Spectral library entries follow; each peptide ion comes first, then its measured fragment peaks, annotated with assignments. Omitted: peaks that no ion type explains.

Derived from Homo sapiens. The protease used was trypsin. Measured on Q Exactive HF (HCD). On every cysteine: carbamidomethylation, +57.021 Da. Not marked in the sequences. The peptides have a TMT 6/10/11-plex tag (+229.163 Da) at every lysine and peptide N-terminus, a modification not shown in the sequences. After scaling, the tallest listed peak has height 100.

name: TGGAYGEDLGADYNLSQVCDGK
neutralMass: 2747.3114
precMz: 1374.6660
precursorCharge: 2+
mz: [136.076, 187.071, 216.098, 228.134, 230.170, 278.113, 303.223, 315.166, 331.218, 357.177, 376.275, 388.239, 417.266, 433.297, 445.261, 465.162, 488.303, 516.298, 548.325, 651.365, 679.361, 690.343, 708.354, 736.382, 807.423, 837.429, 865.424, 918.454, 935.480, 962.442, 980.452, 1022.513, 1093.533, 1135.603, 1150.555, 1151.558, 1249.639, 1336.620, 1412.701, 1613.730]
ab: [14, 2, 3, 3, 87, 3, 11, 2, 14, 2, 12, 9, 6, 100, 26, 3, 32, 33, 14, 14, 14, 2, 22, 10, 15, 6, 13, 3, 3, 3, 42, 13, 3, 2, 3, 4, 3, 10, 3, 3]
assignment: ["imm(Y)", "int(GE)", "int(SQ)", "int(NL)", "tag ion", "int(YN)", "a1", "int(NLS)", "b1", "int(DLGA)", "y1", "b2", "a3", "y2", "b3", "int(YGED)", "a4", "b4", "y3", "a5", "b5", "y4-H2O", "y4", "b6", "y5", "a7", "b7", "y6-NH3", "y6", "b8-H2O", "b8", "y7", "b9", "y8", "b10", "b10 M+1", "y9", "b12", "y10", "b14"]
Chance of being right: 99%

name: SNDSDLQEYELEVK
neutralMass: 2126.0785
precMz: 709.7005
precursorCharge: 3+
mz: [136.076, 215.139, 225.123, 230.170, 240.098, 242.149, 243.134, 258.108, 265.118, 275.102, 293.113, 317.202, 376.275, 431.245, 475.344, 546.272, 586.377, 604.387, 633.304, 717.470, 730.320, 748.330, 828.501, 833.419, 846.513, 861.415, 961.478, 989.472, 1009.576, 1090.521, 1118.516]
ab: [42, 6, 3, 28, 5, 4, 7, 9, 9, 2, 9, 3, 50, 5, 37, 18, 6, 27, 6, 18, 4, 100, 4, 3, 6, 28, 5, 17, 3, 3, 17]
assignment: ["imm(Y)", "int(EL-CO)", "int(EL-H2O)", "tag ion", "int(QE-H2O)", "int(LQ)", "int(EL)", "int(QE)", "int(EY-CO)", "int(EY-H2O)", "int(EY)", "b1", "y1", "b2", "y2", "b3", "y3-H2O", "y3", "b4", "y4", "b5-H2O", "b5", "y5-H2O", "a6", "y5", "b6", "a7", "b7", "y6", "a8", "b8"]
Chance of being right: 99%

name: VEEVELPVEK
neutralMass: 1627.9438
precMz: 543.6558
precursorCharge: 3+
mz: [169.133, 197.128, 229.118, 230.170, 301.243, 326.171, 329.238, 351.223, 376.276, 430.286, 458.281, 487.308, 505.318, 559.329, 587.324, 604.387, 658.397, 668.380, 683.428, 686.392, 701.439, 787.440, 815.434, 900.524, 928.519]
ab: [56, 17, 3, 47, 11, 2, 18, 11, 43, 4, 28, 11, 90, 20, 99, 46, 17, 2, 2, 66, 58, 21, 100, 4, 10]
assignment: ["int(PV-CO)", "int(PV)", "int(EV)", "tag ion", "a1", "int(PVE)", "b1", "y4++", "y1", "a2", "b2", "y2-H2O", "y2", "a3", "b3", "y3", "a4", "b4-H2O", "y4-H2O", "b4", "y4", "a5", "b5", "a6", "b6"]
Chance of being right: 99%

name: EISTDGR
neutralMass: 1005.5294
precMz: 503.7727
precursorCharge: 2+
mz: [112.087, 157.108, 158.092, 175.119, 201.123, 215.114, 230.170, 232.140, 330.141, 331.218, 347.167, 359.212, 444.302, 472.297, 518.220, 531.334, 535.247, 541.318, 559.329, 632.382, 642.366, 648.331, 660.376, 757.393, 775.403, 832.429]
ab: [9, 3, 24, 22, 2, 15, 28, 100, 4, 15, 3, 34, 7, 16, 2, 2, 5, 5, 12, 4, 4, 10, 5, 2, 22, 1]
assignment: ["imm(R-NH3)", "y1-H2O", "y1-NH3", "y1", "int(IS)", "y2-NH3", "tag ion", "y2", "y3-NH3", "a1", "y3", "b1", "a2", "b2", "y5-NH3", "a3", "y5", "b3-H2O", "b3", "a4", "b4-H2O", "y6", "b4", "b5-H2O", "b5", "b6"]
Chance of being right: 99%